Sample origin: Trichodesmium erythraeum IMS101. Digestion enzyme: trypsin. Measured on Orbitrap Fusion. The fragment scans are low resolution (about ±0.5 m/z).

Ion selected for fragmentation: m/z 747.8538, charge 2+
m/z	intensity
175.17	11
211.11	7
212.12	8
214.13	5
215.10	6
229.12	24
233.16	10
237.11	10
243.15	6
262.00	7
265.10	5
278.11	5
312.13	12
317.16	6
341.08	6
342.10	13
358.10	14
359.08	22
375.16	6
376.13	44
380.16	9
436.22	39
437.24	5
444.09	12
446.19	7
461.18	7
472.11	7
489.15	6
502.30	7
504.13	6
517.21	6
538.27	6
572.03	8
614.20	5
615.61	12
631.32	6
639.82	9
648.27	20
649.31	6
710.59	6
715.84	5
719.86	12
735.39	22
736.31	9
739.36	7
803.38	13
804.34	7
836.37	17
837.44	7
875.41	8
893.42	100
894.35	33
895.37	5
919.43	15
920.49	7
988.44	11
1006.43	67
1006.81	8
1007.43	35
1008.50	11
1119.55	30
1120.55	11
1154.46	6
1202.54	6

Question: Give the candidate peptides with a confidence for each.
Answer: NNM[+15.9949]ILGTSPDFNR - 0.99

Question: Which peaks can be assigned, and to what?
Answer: 175.17 y1, 436.22 y3, 648.27 y5, 735.39 y6, 836.37 y7, 893.42 y8, 1006.43 y9, 1119.55 y10, 229.12 b2, 376.13 b3, 489.15 b4, 875.41 y8-H2O, 988.44 y9-H2O, 211.11 b2-H2O, 212.12 b2-NH3, 358.10 b3-H2O, 359.08 b3-NH3, 472.11 b4-NH3, 461.18 a4, 437.24 y3 iso1, 649.31 y5 iso1, 736.31 y6 iso1, 837.44 y7 iso1, 894.35 y8 iso1, 1120.55 y10 iso1

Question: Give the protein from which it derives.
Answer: demethylphylloquinone reductase (Tery_3661, Q10YF1), residues 189 to 201.

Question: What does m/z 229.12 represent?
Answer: The peak at m/z 229.12 is b2: the first 2 residues (NN), charge 1+.

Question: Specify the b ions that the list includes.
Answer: b2, b3 and b4.

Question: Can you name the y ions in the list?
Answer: y1, y3, y5, y6, y7, y8, y9 and y10.